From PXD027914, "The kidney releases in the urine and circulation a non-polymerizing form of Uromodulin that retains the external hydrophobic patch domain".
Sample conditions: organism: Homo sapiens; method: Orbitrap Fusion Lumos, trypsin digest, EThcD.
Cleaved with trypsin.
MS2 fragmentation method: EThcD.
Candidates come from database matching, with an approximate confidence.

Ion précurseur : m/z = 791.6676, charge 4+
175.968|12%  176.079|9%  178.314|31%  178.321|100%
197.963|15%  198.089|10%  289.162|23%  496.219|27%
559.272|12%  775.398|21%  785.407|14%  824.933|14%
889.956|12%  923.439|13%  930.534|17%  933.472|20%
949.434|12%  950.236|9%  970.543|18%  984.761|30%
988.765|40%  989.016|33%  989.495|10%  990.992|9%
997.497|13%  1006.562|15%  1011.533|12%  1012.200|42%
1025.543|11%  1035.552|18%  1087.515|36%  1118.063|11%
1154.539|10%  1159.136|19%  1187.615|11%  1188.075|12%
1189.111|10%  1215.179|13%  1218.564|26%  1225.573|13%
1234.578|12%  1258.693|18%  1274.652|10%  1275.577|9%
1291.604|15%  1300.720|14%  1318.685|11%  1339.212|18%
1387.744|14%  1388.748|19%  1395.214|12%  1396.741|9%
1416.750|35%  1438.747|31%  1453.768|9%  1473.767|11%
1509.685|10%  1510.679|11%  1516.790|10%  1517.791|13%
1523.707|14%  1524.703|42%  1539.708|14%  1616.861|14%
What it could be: {"DRTINTVLQLESEVKVPAAPHLSC(cam)VGDSK": "75%", "DRTLNTVLQLESEVKVPAAPHLSC(cam)VGDSK": "25%"}
Leucine and isoleucine cannot be told apart here.
Precursor neutral mass: 3162.641 Da
Interpreted peaks (first sequence):
* 1154.539 = z11
* 1225.573 = z12 +A
* 775.398 = z15++ +KVP
* 824.933 = z16++ +V
* 997.497 = z19++ +ESE
* 1118.063 = z21++ +QL
* 1274.652 = z24++ +TVL
* 1438.747 = z27++ +TIN
* 1011.533 = z28+++ +R
* 289.162 = c2 +DR
* 930.534 = c8
* 1300.720 = c11 +QLE
* 1387.744 = c12 +S
* 1516.790 = c13 +E
* 970.543 = c17++
* 1215.179 = c22++
* 1258.693 = c23++ +S
* 1416.750 = c26++ +C(cam)VG
* 1517.791 = c28++ +DS
* 1012.200 = c28+++
* 1388.748 = c12 13C
Apparently also in the isolation window: GAYGFPNLTDADWR/2 at m/z 791.87, with b5 496.219, y9 1087.515, y10 1234.578, y11 1291.604